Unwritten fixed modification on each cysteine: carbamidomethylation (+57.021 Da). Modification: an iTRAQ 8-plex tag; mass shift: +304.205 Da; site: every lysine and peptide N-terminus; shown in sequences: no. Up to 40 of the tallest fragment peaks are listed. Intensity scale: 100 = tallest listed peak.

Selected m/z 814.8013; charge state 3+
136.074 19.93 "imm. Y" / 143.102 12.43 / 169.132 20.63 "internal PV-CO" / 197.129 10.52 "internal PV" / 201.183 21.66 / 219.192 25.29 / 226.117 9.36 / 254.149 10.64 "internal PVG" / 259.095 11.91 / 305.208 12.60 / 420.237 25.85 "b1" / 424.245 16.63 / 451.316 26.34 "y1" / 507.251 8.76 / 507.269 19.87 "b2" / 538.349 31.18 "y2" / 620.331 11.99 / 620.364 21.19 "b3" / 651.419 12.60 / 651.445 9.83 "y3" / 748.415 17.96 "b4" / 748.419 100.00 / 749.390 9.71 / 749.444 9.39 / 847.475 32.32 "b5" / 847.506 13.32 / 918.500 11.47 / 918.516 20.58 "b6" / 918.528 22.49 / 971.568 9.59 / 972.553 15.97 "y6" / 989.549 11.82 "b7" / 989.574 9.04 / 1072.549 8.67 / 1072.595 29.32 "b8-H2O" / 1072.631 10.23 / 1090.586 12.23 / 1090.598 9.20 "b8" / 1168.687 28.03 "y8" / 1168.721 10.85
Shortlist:
  DSLQVAATLAPVGTYLSK	99%
Mods: only the fixed ones
Molecular formula: C96[13C]14H184N26[15N]2O33
Intensity explained: 49%
Backbone bonds with an ion: 13 of 17
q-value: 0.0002
Observed mass: 2441.382 Da
Order not fixed by the main ion series: L9-A10, P11-V12, G13-Y15

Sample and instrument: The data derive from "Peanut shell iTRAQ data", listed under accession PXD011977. This sample is of Arachis hypogaea origin. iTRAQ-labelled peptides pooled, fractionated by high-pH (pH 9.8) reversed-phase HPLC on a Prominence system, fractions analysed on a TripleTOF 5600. Conditions of this sample: run type: fraction series; material: shell; extract: high-pH reversed-phase peptide fraction; itraq channels: mixed treatment conditions. Proteins were proteolysed with trypsin. Mass spectrometer used: TripleTOF 5600.